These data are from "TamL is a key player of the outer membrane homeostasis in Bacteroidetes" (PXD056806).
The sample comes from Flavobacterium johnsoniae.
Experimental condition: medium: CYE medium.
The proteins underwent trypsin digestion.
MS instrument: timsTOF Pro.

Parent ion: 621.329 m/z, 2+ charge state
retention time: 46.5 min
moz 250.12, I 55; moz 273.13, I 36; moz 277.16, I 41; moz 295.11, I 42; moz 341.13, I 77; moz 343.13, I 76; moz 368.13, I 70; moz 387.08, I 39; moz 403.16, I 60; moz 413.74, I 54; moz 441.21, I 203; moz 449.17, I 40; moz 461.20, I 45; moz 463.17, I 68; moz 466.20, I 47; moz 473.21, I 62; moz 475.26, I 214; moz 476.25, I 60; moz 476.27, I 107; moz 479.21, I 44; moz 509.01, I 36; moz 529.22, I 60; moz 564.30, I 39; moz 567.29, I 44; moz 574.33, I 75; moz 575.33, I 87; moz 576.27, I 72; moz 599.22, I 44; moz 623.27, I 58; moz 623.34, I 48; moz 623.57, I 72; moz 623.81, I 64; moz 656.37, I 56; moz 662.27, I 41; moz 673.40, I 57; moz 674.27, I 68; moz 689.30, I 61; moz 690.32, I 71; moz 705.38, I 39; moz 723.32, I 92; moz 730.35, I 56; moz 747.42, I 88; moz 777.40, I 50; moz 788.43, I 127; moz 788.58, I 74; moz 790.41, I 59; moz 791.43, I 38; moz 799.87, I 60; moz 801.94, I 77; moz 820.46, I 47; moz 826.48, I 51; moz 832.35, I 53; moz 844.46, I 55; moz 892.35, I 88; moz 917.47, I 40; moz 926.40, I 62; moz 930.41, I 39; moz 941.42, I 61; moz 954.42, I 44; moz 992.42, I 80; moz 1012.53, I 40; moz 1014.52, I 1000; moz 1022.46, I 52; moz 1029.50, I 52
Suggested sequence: NLPEDVVSVNR, probability 99%
Bonds covered: 7 of 10; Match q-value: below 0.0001
Ion assignments:
moz 250.12, I 55, assignment n/a; moz 273.13, I 36, assignment n/a; moz 277.16, I 41, assignment n/a; moz 295.11, I 42, assignment n/a; moz 341.13, I 77, assignment n/a; moz 343.13, I 76, assignment n/a; moz 368.13, I 70, assignment n/a; moz 387.08, I 39, assignment n/a; moz 403.16, I 60, assignment n/a; moz 413.74, I 54, assignment n/a; moz 441.21, I 203, assignment n/a; moz 449.17, I 40, assignment n/a; moz 461.20, I 45, assignment n/a; moz 463.17, I 68, assignment n/a; moz 466.20, I 47, assignment n/a; moz 473.21, I 62, assignment n/a; moz 475.26, I 214, assignment y4; moz 476.25, I 60, assignment n/a; moz 476.27, I 107, assignment n/a; moz 479.21, I 44, assignment n/a; moz 509.01, I 36, assignment n/a; moz 529.22, I 60, assignment n/a; moz 564.30, I 39, assignment y10++; moz 567.29, I 44, assignment n/a; moz 574.33, I 75, assignment y5; moz 575.33, I 87, assignment n/a; moz 576.27, I 72, assignment n/a; moz 599.22, I 44, assignment n/a; moz 623.27, I 58, assignment n/a; moz 623.34, I 48, assignment n/a; moz 623.57, I 72, assignment n/a; moz 623.81, I 64, assignment n/a; moz 656.37, I 56, assignment y6-NH3; moz 662.27, I 41, assignment n/a; moz 673.40, I 57, assignment y6; moz 674.27, I 68, assignment n/a; moz 689.30, I 61, assignment n/a; moz 690.32, I 71, assignment n/a; moz 705.38, I 39, assignment n/a; moz 723.32, I 92, assignment n/a; moz 730.35, I 56, assignment n/a; moz 747.42, I 88, assignment n/a; moz 777.40, I 50, assignment n/a; moz 788.43, I 127, assignment y7; moz 788.58, I 74, assignment n/a; moz 790.41, I 59, assignment n/a; moz 791.43, I 38, assignment n/a; moz 799.87, I 60, assignment n/a; moz 801.94, I 77, assignment n/a; moz 820.46, I 47, assignment n/a; moz 826.48, I 51, assignment n/a; moz 832.35, I 53, assignment n/a; moz 844.46, I 55, assignment n/a; moz 892.35, I 88, assignment n/a; moz 917.47, I 40, assignment y8; moz 926.40, I 62, assignment n/a; moz 930.41, I 39, assignment n/a; moz 941.42, I 61, assignment n/a; moz 954.42, I 44, assignment n/a; moz 992.42, I 80, assignment n/a; moz 1012.53, I 40, assignment n/a; moz 1014.52, I 1000, assignment y9; moz 1022.46, I 52, assignment n/a; moz 1029.50, I 52, assignment n/a